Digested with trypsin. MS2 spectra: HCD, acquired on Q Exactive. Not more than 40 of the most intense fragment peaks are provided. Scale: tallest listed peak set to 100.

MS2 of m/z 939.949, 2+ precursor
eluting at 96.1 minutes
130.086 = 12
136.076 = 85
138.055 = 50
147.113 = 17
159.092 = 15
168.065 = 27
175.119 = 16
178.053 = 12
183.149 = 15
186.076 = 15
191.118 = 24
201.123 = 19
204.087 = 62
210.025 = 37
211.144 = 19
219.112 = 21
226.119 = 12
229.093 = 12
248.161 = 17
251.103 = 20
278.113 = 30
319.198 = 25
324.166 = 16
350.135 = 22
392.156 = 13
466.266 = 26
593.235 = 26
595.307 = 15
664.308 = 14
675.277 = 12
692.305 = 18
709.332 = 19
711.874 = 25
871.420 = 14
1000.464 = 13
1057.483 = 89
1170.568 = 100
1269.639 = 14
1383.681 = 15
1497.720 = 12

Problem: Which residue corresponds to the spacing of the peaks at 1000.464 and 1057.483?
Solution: The separation is 57.019, consistent with glycine (G) at residue mass 57.021.

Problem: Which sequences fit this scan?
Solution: AFYNNVLGEFEEFATK
Match confidence: almost certain, 99%

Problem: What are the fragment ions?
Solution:
147.113: y1+ +K
248.161: y2+ +T
319.198: y3+ +A
466.266: y4+ +F
595.307: y5+ +E
871.420: y7+ +FE
1000.464: y8+ +E
1057.483: y9+ +G
1170.568: y10+ +L
1269.639: y11+ +V
1383.681: y12+ +N
1497.720: y13+ +N
219.112: b2+ +AF
709.332: b6+
130.086: y1-NH3+
593.235: b5-NH3+
692.305: b6-NH3+
191.118: a2+
229.093: internal NN
278.113: internal YN
392.156: internal YNN
136.076: imm. Y

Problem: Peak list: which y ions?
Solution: y1, y2, y3, y4, y5, y7, y8, y9, y10, y11, y12 and y13.

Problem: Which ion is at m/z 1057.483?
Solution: That's y9+ at m/z 1057.483, in other words the last 9 residues (GEFEEFATK), charge 1+.

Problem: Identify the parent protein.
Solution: Ornithine aminotransferase (PLOB_00032001, A0ABN8NYW0), residues 104 to 119.

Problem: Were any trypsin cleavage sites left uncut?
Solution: None.